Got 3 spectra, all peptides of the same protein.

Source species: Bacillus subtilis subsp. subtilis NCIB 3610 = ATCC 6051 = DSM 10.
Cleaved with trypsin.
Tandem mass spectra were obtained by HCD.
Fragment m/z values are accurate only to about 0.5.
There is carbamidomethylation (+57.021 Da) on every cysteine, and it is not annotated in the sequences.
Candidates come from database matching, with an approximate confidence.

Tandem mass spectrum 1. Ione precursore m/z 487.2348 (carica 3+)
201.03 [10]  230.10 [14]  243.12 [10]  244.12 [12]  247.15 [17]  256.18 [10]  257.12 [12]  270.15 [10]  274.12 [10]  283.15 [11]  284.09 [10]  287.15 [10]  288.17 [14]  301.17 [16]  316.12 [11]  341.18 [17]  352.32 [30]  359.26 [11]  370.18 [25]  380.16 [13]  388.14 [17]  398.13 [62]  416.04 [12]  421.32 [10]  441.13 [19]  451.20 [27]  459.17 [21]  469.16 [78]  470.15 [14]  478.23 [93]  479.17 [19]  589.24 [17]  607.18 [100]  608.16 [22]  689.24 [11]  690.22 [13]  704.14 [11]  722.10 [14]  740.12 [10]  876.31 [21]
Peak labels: 274.12 y(2) +VR, 421.32 y(3) +F, 478.23 y(4) +G, 247.15 b(2) +VM[+15.9949], 740.12 b(7), 256.18 y(2)-H2O, 257.12 y(2)-NH3, 589.24 y(5)-H2O, 607.18 y(5) or y(11)^2+, 479.17 y(4) iso1
Candidate peptides:
1. VM[+15.9949]FDGSSIEGFVR, confident, 99%

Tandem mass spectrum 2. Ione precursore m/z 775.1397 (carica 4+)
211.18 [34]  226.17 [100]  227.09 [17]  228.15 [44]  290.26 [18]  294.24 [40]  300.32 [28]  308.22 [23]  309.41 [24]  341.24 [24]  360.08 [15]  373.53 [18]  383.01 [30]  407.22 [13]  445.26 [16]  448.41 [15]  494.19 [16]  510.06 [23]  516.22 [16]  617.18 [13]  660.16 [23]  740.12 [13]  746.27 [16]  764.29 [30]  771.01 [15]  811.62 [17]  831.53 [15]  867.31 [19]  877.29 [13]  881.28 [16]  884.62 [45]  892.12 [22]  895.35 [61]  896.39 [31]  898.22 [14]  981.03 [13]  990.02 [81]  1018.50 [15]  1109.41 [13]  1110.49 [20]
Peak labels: 294.24 y(2) +FK, 407.22 y(3) +L, 494.19 y(4) +S, 881.28 y(7) +CNL, 1018.50 y(8) +H, 884.62 y(16)^2+, 660.16 y(18)^3+ +PL, 308.22 b(3) +HGL, 445.26 b(4) +H, 516.22 b(5) +A, 617.18 b(6) +T, 309.41 b(6)^2+, 764.29 b(7) +F, 383.01 b(7)^2+, 895.35 b(8) +M, 448.41 b(8)^2+, 1109.41 b(21)^2+, 746.27 b(7)-H2O, 877.29 b(8)-H2O, 867.31 a(8), 896.39 b(8) iso1
Candidate peptides:
1. HGLHATFMPKPLFGVNGSGMHCNLSLFK, confident, 99%

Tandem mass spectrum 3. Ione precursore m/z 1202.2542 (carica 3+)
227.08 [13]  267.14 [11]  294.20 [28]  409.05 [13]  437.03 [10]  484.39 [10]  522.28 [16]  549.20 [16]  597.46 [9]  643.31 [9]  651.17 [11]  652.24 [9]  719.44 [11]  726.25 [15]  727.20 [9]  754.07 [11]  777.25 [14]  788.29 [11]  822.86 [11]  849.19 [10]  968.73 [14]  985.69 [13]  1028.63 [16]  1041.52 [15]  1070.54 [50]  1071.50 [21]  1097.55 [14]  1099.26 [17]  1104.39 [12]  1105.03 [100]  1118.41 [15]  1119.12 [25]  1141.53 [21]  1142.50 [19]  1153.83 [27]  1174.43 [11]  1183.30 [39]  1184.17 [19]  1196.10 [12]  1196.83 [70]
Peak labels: 294.20 y(2) +FK, 409.05 y(3) +D, 522.28 y(4) +I, 651.17 y(5) +E, 788.29 y(6) +H, 1070.54 y(9) +PGQ, 1141.53 y(10) +A, 754.07 y(13)^2+ +HEV, 484.39 b(4), 597.46 b(5) +L, 726.25 b(6) +E, 1097.55 b(9) +LEE, 549.20 b(9)^2+, 643.31 b(11)^2+ +MG, 1118.41 b(19)^2+, 1183.30 b(20)^2+ +E, 985.69 b(26)^3+, 1028.63 b(27)^3+ +E, 1153.83 b(30)^3+ +IDF, 1071.50 y(9) iso1, 1142.50 y(10) iso1
Candidate peptides:
1. RDIVLELEEMGFEIEASHHEVAPGQHEIDFK, confident, 99%

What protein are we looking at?
Glutamine synthetase (glnA, P12425).

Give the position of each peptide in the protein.
VMFDGSSIEGFVR (50-62), RDIVLELEEMGFEIEASHHEVAPGQHEIDFK (170-200), HGLHATFMPKPLFGVNGSGMHCNLSLFK (225-252).

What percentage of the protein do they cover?
Coverage by residue: 72 of 444 (16%).